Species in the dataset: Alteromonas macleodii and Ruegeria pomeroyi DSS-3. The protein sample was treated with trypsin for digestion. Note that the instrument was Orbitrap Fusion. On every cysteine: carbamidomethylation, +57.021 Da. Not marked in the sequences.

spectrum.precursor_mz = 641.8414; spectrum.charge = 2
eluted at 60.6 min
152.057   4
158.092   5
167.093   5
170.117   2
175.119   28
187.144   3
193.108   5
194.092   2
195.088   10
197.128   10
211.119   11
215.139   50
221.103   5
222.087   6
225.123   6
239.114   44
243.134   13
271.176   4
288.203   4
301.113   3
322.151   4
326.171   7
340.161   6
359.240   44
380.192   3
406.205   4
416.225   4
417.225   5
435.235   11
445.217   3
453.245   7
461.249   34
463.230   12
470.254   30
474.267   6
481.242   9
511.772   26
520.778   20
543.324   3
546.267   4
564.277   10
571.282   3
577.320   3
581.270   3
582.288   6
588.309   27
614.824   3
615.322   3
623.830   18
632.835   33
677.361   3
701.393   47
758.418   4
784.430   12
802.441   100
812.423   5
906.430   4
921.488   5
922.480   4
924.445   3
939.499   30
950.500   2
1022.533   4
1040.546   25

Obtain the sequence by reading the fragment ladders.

The precursor at m/z 641.8414 with charge 2+ has a neutral mass of 1281.668 Da.

y ions: C-terminus first, starting mass water plus a proton (19.018):
y1 175.119: +156.101 = R
y2 288.203: +113.084 = L/I
y3 359.240: +71.037 = A
y4 474.267: +115.027 = D
y5 588.309: +114.042 = N
y6 701.393: +113.084 = L/I
y7 802.441: +101.048 = T
y8 939.499: +137.058 = H
y9 1040.546: +101.047 = T
Last y ion to whole peptide (MH+): 242.13 = maybe E + L/I, or K + N; order not shown

b series read N-terminus first; origin at a proton (1.007):
b2 243.134: +242.127 = maybe E + L/I, or K + N; order not shown
b4 481.242: +238.108 = maybe H + T; order not shown
b5 582.288: +101.046 = T
b(n) 924.445: +342.157 = a gap, not read here
Difference between MH+ less water and the last b ion: 340.22 = a gap, not read here

The steps fix [242.127]THTLNDALR, where a mass stands for residues that they leave open. L stands for leucine or isoleucine, which have the same mass.

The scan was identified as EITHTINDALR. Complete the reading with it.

The gap of 242.127 is EI, calculated 242.127.
Total: 1281.668 Da calculated, 1281.668 Da from the precursor.

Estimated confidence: very high, 99%
Assignments:
158.092  y1-NH3
175.119  y1
211.119  internal-TH-CO
215.139  a2
221.103  internal-TH-H2O
225.123  b2-H2O
239.114  internal-TH
243.134  b2
271.176  y2-NH3
288.203  y2
301.113  internal-NDA
322.151  internal-THT-H2O
326.171  b3-H2O
340.161  internal-THT
359.240  y3
453.245  a4
461.249  y8-H2O²⁺
463.230  b4-H2O
470.254  y8²⁺
474.267  y4
481.242  b4
511.772  y9-H2O²⁺
520.778  y9²⁺
546.267  b10-NH3²⁺
564.277  b5-H2O
571.282  y5-NH3
577.320  y10²⁺
582.288  b5
588.309  y5
632.835  precursor-H2O²⁺
677.361  b6-H2O
701.393  y6
784.430  y7-H2O
802.441  y7
906.430  b8-H2O
921.488  y8-H2O
922.480  y8-NH3
924.445  b8
939.499  y8
1022.533  y9-H2O
1040.546  y9